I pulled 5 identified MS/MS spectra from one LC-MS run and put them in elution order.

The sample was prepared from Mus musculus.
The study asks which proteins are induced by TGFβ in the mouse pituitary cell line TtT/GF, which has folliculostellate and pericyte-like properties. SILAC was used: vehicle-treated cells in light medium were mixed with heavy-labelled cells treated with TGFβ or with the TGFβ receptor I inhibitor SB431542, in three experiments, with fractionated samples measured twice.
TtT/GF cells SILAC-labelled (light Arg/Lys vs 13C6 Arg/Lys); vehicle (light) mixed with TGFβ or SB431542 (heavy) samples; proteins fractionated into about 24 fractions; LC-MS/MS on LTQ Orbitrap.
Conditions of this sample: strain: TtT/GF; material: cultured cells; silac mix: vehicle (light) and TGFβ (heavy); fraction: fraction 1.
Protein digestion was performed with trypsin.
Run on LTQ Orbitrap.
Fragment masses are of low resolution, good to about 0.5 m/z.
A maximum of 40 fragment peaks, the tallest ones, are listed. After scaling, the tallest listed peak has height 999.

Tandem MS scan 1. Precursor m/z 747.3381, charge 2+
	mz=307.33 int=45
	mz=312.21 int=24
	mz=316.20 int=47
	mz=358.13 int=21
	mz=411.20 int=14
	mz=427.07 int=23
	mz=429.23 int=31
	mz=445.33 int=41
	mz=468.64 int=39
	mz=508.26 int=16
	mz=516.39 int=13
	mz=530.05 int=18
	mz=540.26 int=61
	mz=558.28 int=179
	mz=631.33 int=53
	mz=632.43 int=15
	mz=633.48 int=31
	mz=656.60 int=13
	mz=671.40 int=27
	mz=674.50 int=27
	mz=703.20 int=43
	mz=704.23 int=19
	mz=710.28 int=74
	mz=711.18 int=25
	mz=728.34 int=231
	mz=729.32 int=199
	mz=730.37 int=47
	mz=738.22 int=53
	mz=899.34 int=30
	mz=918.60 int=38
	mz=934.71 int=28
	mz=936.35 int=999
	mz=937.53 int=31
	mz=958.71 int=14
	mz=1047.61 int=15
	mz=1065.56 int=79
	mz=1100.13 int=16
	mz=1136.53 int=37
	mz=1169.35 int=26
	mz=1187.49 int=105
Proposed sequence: LDEAEPEDSGGSPGK[+6.0201]
How sure: 99%
Molecular formula: C54[13C]6H94N16O28
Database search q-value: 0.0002
Species: Mus musculus
Marked peaks:
	mz=307.33 int=45 label=y3
	mz=312.21 int=24 label=n/a
	mz=316.20 int=47 label=n/a
	mz=358.13 int=21 label=b3
	mz=411.20 int=14 label=b4-H2O
	mz=427.07 int=23 label=n/a
	mz=429.23 int=31 label=b4
	mz=445.33 int=41 label=n/a
	mz=468.64 int=39 label=y10(2+)
	mz=508.26 int=16 label=y6
	mz=516.39 int=13 label=n/a
	mz=530.05 int=18 label=n/a
	mz=540.26 int=61 label=b5-H2O
	mz=558.28 int=179 label=b5
	mz=631.33 int=53 label=n/a
	mz=632.43 int=15 label=n/a
	mz=633.48 int=31 label=y13(2+)
	mz=656.60 int=13 label=n/a
	mz=671.40 int=27 label=n/a
	mz=674.50 int=27 label=n/a
	mz=703.20 int=43 label=n/a
	mz=704.23 int=19 label=n/a
	mz=710.28 int=74 label=y8
	mz=711.18 int=25 label=y8 13C
	mz=728.34 int=231 label=n/a
	mz=729.32 int=199 label=n/a
	mz=730.37 int=47 label=n/a
	mz=738.22 int=53 label=n/a
	mz=899.34 int=30 label=b8
	mz=918.60 int=38 label=n/a
	mz=934.71 int=28 label=n/a
	mz=936.35 int=999 label=y10
	mz=937.53 int=31 label=y10 13C
	mz=958.71 int=14 label=n/a
	mz=1047.61 int=15 label=n/a
	mz=1065.56 int=79 label=y11
	mz=1100.13 int=16 label=n/a
	mz=1136.53 int=37 label=y12
	mz=1169.35 int=26 label=n/a
	mz=1187.49 int=105 label=b12

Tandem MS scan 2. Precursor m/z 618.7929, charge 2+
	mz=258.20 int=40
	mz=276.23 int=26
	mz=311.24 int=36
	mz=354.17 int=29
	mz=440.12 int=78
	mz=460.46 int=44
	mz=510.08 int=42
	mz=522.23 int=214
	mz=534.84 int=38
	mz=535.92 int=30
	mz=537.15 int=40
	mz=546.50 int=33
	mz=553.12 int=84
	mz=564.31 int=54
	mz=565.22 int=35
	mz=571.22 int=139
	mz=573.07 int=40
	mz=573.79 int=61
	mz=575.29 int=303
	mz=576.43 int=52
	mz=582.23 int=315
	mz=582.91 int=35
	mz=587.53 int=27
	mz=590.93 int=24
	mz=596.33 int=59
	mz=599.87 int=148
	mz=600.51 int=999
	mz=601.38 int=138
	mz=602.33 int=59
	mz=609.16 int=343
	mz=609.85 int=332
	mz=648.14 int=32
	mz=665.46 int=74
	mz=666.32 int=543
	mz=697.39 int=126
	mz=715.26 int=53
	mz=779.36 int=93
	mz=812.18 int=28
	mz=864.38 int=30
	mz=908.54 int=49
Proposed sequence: EAQELGSPEDR[+6.0201]
How sure: 99%
Molecular formula: C43[13C]6H79N15O22
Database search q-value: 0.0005
Species: Mus musculus
Marked peaks:
	mz=258.20 int=40 label=n/a
	mz=276.23 int=26 label=n/a
	mz=311.24 int=36 label=b3-H2O
	mz=354.17 int=29 label=n/a
	mz=440.12 int=78 label=b4-H2O
	mz=460.46 int=44 label=n/a
	mz=510.08 int=42 label=n/a
	mz=522.23 int=214 label=y4
	mz=534.84 int=38 label=n/a
	mz=535.92 int=30 label=n/a
	mz=537.15 int=40 label=n/a
	mz=546.50 int=33 label=n/a
	mz=553.12 int=84 label=b5-H2O
	mz=564.31 int=54 label=n/a
	mz=565.22 int=35 label=n/a
	mz=571.22 int=139 label=b5
	mz=573.07 int=40 label=n/a
	mz=573.79 int=61 label=n/a
	mz=575.29 int=303 label=n/a
	mz=576.43 int=52 label=n/a
	mz=582.23 int=315 label=n/a
	mz=582.91 int=35 label=n/a
	mz=587.53 int=27 label=n/a
	mz=590.93 int=24 label=n/a
	mz=596.33 int=59 label=n/a
	mz=599.87 int=148 label=n/a
	mz=600.51 int=999 label=n/a
	mz=601.38 int=138 label=n/a
	mz=602.33 int=59 label=n/a
	mz=609.16 int=343 label=y5
	mz=609.85 int=332 label=parent-H2O(2+)
	mz=648.14 int=32 label=n/a
	mz=665.46 int=74 label=n/a
	mz=666.32 int=543 label=y6
	mz=697.39 int=126 label=b7-H2O
	mz=715.26 int=53 label=b7
	mz=779.36 int=93 label=y7
	mz=812.18 int=28 label=n/a
	mz=864.38 int=30 label=n/a
	mz=908.54 int=49 label=y8

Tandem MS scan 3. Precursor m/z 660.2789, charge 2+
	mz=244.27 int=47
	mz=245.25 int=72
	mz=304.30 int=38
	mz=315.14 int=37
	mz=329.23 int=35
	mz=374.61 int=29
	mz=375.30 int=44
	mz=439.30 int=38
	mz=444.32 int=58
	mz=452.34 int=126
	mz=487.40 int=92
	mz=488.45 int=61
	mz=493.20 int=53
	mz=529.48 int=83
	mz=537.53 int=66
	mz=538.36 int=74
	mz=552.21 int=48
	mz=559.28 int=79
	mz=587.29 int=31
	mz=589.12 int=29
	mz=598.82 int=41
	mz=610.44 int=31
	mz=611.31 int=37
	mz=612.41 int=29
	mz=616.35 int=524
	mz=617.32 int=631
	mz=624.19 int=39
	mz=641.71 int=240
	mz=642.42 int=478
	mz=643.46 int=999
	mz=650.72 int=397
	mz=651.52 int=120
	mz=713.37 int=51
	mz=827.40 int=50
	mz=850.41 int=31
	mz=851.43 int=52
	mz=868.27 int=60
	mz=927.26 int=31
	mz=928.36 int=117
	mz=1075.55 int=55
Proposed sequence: DEFTNTC[+57.0215]PSDK[+6.0201]
How sure: 90%
Molecular formula: C47[13C]6H80N14O23S
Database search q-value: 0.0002
Species: Mus musculus
Marked peaks:
	mz=244.27 int=47 label=n/a
	mz=245.25 int=72 label=b2
	mz=304.30 int=38 label=n/a
	mz=315.14 int=37 label=n/a
	mz=329.23 int=35 label=n/a
	mz=374.61 int=29 label=n/a
	mz=375.30 int=44 label=n/a
	mz=439.30 int=38 label=n/a
	mz=444.32 int=58 label=n/a
	mz=452.34 int=126 label=y4
	mz=487.40 int=92 label=n/a
	mz=488.45 int=61 label=n/a
	mz=493.20 int=53 label=b4
	mz=529.48 int=83 label=y9-H2O(2+)
	mz=537.53 int=66 label=n/a
	mz=538.36 int=74 label=y9(2+)
	mz=552.21 int=48 label=n/a
	mz=559.28 int=79 label=n/a
	mz=587.29 int=31 label=n/a
	mz=589.12 int=29 label=n/a
	mz=598.82 int=41 label=n/a
	mz=610.44 int=31 label=n/a
	mz=611.31 int=37 label=n/a
	mz=612.41 int=29 label=n/a
	mz=616.35 int=524 label=n/a
	mz=617.32 int=631 label=n/a
	mz=624.19 int=39 label=n/a
	mz=641.71 int=240 label=n/a
	mz=642.42 int=478 label=n/a
	mz=643.46 int=999 label=n/a
	mz=650.72 int=397 label=n/a
	mz=651.52 int=120 label=n/a
	mz=713.37 int=51 label=y6
	mz=827.40 int=50 label=y7
	mz=850.41 int=31 label=b7-H2O
	mz=851.43 int=52 label=b7-NH3
	mz=868.27 int=60 label=b7
	mz=927.26 int=31 label=n/a
	mz=928.36 int=117 label=y8
	mz=1075.55 int=55 label=y9

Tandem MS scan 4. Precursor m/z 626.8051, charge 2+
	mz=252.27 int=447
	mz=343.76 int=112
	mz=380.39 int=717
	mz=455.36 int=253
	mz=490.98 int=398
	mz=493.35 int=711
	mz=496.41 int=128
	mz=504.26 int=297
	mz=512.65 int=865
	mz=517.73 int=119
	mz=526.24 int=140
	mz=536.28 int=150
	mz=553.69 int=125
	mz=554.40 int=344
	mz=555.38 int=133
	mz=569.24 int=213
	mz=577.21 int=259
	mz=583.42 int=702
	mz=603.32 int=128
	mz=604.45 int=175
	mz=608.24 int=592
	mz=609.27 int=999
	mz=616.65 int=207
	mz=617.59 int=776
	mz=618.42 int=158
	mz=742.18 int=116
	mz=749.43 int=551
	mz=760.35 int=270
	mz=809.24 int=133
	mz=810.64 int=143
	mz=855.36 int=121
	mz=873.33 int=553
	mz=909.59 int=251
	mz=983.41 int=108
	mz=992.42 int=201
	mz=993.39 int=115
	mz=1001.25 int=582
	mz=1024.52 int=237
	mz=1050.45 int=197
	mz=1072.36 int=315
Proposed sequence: DLDC[+57.0215]QQLQAR[+6.0201]
How sure: 99%
Molecular formula: C43[13C]6H83N17O19S
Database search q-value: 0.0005
Species: Mus musculus
Marked peaks:
	mz=252.27 int=447 label=y2
	mz=343.76 int=112 label=n/a
	mz=380.39 int=717 label=y3
	mz=455.36 int=253 label=y7(2+)
	mz=490.98 int=398 label=n/a
	mz=493.35 int=711 label=y4
	mz=496.41 int=128 label=n/a
	mz=504.26 int=297 label=b4
	mz=512.65 int=865 label=y8(2+)
	mz=517.73 int=119 label=n/a
	mz=526.24 int=140 label=n/a
	mz=536.28 int=150 label=n/a
	mz=553.69 int=125 label=n/a
	mz=554.40 int=344 label=n/a
	mz=555.38 int=133 label=n/a
	mz=569.24 int=213 label=y9(2+)
	mz=577.21 int=259 label=n/a
	mz=583.42 int=702 label=n/a
	mz=603.32 int=128 label=n/a
	mz=604.45 int=175 label=n/a
	mz=608.24 int=592 label=n/a
	mz=609.27 int=999 label=n/a
	mz=616.65 int=207 label=n/a
	mz=617.59 int=776 label=parent-H2O(2+)
	mz=618.42 int=158 label=n/a
	mz=742.18 int=116 label=b6-H2O
	mz=749.43 int=551 label=y6
	mz=760.35 int=270 label=b6
	mz=809.24 int=133 label=n/a
	mz=810.64 int=143 label=n/a
	mz=855.36 int=121 label=b7-H2O
	mz=873.33 int=553 label=b7
	mz=909.59 int=251 label=y7
	mz=983.41 int=108 label=b8-H2O
	mz=992.42 int=201 label=n/a
	mz=993.39 int=115 label=n/a
	mz=1001.25 int=582 label=b8
	mz=1024.52 int=237 label=y8
	mz=1050.45 int=197 label=n/a
	mz=1072.36 int=315 label=b9

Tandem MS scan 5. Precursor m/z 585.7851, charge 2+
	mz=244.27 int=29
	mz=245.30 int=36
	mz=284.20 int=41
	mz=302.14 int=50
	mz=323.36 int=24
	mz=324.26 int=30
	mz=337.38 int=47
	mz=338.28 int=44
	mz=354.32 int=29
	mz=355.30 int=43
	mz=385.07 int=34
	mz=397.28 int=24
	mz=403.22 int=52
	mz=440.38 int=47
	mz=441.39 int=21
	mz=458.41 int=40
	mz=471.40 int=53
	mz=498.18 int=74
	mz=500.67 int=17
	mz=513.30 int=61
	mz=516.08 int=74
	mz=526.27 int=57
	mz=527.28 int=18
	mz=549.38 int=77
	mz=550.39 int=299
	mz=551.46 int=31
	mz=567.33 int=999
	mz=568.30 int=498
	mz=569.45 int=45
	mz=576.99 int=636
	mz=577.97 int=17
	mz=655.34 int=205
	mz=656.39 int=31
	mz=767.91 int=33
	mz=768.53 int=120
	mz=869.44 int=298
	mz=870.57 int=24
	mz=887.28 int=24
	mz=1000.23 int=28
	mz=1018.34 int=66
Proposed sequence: DGETLEELMK[+6.0201]
How sure: 99%
Molecular formula: C42[13C]6H81N11O20S
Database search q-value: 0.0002
Species: Mus musculus
Marked peaks:
	mz=244.27 int=29 label=n/a
	mz=245.30 int=36 label=n/a
	mz=284.20 int=41 label=y2
	mz=302.14 int=50 label=b3
	mz=323.36 int=24 label=n/a
	mz=324.26 int=30 label=n/a
	mz=337.38 int=47 label=n/a
	mz=338.28 int=44 label=n/a
	mz=354.32 int=29 label=n/a
	mz=355.30 int=43 label=n/a
	mz=385.07 int=34 label=b4-H2O
	mz=397.28 int=24 label=y3
	mz=403.22 int=52 label=b4
	mz=440.38 int=47 label=n/a
	mz=441.39 int=21 label=n/a
	mz=458.41 int=40 label=n/a
	mz=471.40 int=53 label=n/a
	mz=498.18 int=74 label=b5-H2O
	mz=500.67 int=17 label=n/a
	mz=513.30 int=61 label=n/a
	mz=516.08 int=74 label=b5
	mz=526.27 int=57 label=y4
	mz=527.28 int=18 label=y4 13C
	mz=549.38 int=77 label=n/a
	mz=550.39 int=299 label=n/a
	mz=551.46 int=31 label=n/a
	mz=567.33 int=999 label=n/a
	mz=568.30 int=498 label=n/a
	mz=569.45 int=45 label=n/a
	mz=576.99 int=636 label=parent-H2O(2+)
	mz=577.97 int=17 label=n/a
	mz=655.34 int=205 label=y5
	mz=656.39 int=31 label=y5 13C
	mz=767.91 int=33 label=n/a
	mz=768.53 int=120 label=y6
	mz=869.44 int=298 label=y7
	mz=870.57 int=24 label=y7 13C
	mz=887.28 int=24 label=b8
	mz=1000.23 int=28 label=n/a
	mz=1018.34 int=66 label=b9